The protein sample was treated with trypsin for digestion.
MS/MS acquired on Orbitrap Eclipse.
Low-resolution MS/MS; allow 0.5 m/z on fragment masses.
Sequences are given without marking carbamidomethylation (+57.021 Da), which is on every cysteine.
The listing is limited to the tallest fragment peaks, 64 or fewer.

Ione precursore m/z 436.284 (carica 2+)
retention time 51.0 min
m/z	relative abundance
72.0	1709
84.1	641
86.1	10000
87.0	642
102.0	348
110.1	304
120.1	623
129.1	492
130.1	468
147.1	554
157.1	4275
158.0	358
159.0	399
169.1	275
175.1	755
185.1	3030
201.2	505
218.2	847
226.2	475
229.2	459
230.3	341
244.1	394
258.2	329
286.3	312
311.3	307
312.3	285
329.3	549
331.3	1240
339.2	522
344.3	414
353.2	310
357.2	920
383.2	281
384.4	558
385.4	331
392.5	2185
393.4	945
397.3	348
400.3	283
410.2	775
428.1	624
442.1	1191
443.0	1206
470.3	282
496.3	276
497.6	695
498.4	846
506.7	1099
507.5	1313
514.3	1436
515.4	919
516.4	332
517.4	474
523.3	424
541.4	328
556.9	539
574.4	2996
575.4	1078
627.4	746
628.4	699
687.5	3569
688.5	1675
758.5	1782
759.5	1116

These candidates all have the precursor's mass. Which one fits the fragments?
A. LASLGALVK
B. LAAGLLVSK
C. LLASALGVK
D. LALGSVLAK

D
The matched b and y ions number 8 for A, 5 for B, 5 for C and 11 for D.

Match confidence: 0.99
Assignments: Imm-V = 72.0, y1 = 147.1, a2 = 157.1, b2 = 185.1, y2-NH3 = 201.2, y2 = 218.2, y3 = 331.3, y7++ = 344.3, y5 = 517.4, b6-H2O = 523.3, b6 = 541.4, y6 = 574.4, y6 13C = 575.4, y7 = 687.5, y7 13C = 688.5, y8 = 758.5, y8 13C = 759.5